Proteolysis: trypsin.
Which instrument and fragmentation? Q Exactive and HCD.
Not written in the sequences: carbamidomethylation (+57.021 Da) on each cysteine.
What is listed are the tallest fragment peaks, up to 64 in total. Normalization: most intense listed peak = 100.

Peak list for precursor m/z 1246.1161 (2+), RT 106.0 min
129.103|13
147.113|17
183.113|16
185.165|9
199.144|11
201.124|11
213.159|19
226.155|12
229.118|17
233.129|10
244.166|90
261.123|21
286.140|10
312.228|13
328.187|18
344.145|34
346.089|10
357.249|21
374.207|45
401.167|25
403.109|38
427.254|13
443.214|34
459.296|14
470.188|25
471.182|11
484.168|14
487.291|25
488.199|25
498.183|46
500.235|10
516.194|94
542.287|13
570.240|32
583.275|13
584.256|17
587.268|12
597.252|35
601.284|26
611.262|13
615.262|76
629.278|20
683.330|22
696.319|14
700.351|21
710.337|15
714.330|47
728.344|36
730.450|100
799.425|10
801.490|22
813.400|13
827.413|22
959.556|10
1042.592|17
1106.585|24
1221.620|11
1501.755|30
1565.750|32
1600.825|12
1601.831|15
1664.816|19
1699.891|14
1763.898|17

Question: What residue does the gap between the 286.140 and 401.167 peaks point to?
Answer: Gap 115.027: aspartate (D), residue mass 115.027.

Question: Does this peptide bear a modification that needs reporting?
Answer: Yes. On the peptide: deamidation on N14 and oxidation on M15.

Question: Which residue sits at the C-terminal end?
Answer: K, that is, lysine.

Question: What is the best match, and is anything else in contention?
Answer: IGDDDIVVVGGTEN(deam)M(ox)SAAPYLLPK
Confidence: 99%
Not ruled out: none found

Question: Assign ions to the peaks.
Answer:
129.10,y1-H2O
147.11,y1
185.17,IV-CO internal
199.14,VV internal
201.12,DI-CO internal
213.16,IV internal
226.16,y2-H2O
229.12,DI internal
233.13,PY-CO internal
244.17,y2
261.12,PY internal
286.14,b3
312.23,IVV internal
328.19,DIV internal
344.15,DDI internal
346.09,DDD internal
357.25,y3
374.21,PYL internal
401.17,b4
403.11,GDDD internal
427.25,DIVV internal
443.21,DDIV internal
487.29,PYLL internal
488.20,a5
498.18,b5-H2O
516.19,b5
601.28,a6
611.26,b6-H2O
629.28,b6
700.35,a7
710.34,b7-H2O
728.34,b7
730.45,y6
799.43,a8
801.49,y7
827.41,b8
959.56,y9
1042.59,y10-CH4SO
1106.59,y10
1221.62,y11
1501.76,y15-CH4SO
1565.75,y15
1600.83,y16-CH4SO
1601.83,y16-CH4SO isotope
1664.82,y16
1699.89,y17-CH4SO
1763.90,y17